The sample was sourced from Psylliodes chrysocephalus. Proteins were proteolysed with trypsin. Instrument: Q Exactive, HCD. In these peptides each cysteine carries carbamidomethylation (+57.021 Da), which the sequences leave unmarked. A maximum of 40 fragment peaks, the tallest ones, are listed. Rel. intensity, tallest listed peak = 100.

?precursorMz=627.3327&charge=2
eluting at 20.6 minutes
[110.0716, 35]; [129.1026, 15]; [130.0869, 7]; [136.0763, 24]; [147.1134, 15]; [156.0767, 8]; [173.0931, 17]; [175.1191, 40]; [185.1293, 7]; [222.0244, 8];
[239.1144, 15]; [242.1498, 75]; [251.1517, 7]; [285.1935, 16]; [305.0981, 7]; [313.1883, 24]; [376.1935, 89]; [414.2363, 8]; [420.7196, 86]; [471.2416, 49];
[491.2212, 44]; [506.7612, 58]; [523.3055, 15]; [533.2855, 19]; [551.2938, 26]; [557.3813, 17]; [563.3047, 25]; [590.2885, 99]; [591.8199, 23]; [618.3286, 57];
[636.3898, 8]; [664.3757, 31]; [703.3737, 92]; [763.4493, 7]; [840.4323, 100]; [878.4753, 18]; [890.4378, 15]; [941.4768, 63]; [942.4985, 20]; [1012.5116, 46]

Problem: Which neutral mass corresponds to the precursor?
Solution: A neutral mass of 1252.651 Da follows from (m/z − 1.00728) × 2.

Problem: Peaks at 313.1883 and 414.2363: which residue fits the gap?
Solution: That is a gap of 101.0480, so it matches threonine (T) (residue mass 101.0477).

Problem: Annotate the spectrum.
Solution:
- y7, 840.4323
- y5, 590.2885
- y6, 703.3737
- y3, 376.1935
- y7++, 420.7196
- b3, 242.1498
- y8, 941.4768
- y9++, 506.7612
- p-H2O++, 618.3286
- y8++, 471.2416
- y9, 1012.5116
- y4, 491.2212
- y1, 175.1191
- immonium H, 110.0716
- b7, 664.3757
- b6, 551.2938
- y10++, 563.3047
- b4, 313.1883
- y11++, 591.8199
- b6-H2O, 533.2855
- b9, 878.4753
- internal AT, 173.0931
- a4, 285.1935
- internal TH, 239.1144
- b5, 414.2363
- internal IA, 185.1293
- b8, 763.4493
- internal HL, 251.1517

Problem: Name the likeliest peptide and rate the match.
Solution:
#1 AGIATHLVDSNR	confident